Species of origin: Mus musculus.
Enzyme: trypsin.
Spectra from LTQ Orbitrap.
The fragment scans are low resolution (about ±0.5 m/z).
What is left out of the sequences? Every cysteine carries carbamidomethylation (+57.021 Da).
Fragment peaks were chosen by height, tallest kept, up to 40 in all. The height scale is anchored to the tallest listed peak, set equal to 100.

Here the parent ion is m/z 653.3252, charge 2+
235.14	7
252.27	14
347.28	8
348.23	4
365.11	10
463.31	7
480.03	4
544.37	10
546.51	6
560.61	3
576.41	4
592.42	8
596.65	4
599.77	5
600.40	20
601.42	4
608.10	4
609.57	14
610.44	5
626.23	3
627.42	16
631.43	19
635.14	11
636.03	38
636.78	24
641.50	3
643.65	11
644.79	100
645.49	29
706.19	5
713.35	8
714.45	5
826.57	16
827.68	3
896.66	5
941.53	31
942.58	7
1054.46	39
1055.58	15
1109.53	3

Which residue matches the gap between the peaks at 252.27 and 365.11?
Gap: 112.84 | Match: leucine or isoleucine (L/I) | Residue mass: 113.08

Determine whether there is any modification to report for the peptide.
Reportable modification: yes; a heavy SILAC label on R10.

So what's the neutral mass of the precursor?
The expression (m/z − 1.00728) × 2 evaluates to 1304.636 Da.

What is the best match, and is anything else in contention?
1) NHLDILCCVR[Label:13C(6)]	99%

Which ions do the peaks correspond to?
235.14 b(2)-NH3
252.27 b(2)
347.28 b(3)-H2O
365.11 b(3)
463.31 b(4)-NH3
576.41 b(5)-NH3
596.65 y(9)++
600.40 y(4)
601.42 y(4) iso1
644.79 prec-H2O++
713.35 y(5)
826.57 y(6)
827.68 y(6) iso1
941.53 y(7)
942.58 y(7) iso1
1054.46 y(8)
1055.58 y(8) iso1

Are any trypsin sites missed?
The peptide contains none.

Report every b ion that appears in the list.
b2 and b3.

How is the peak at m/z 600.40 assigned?
Peak m/z 600.40 -> y(4): the last 4 residues (CCVR), charge 1+.

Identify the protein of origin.
NPC intracellular cholesterol transporter 1 (Npc1, O35604), residues 793 to 802.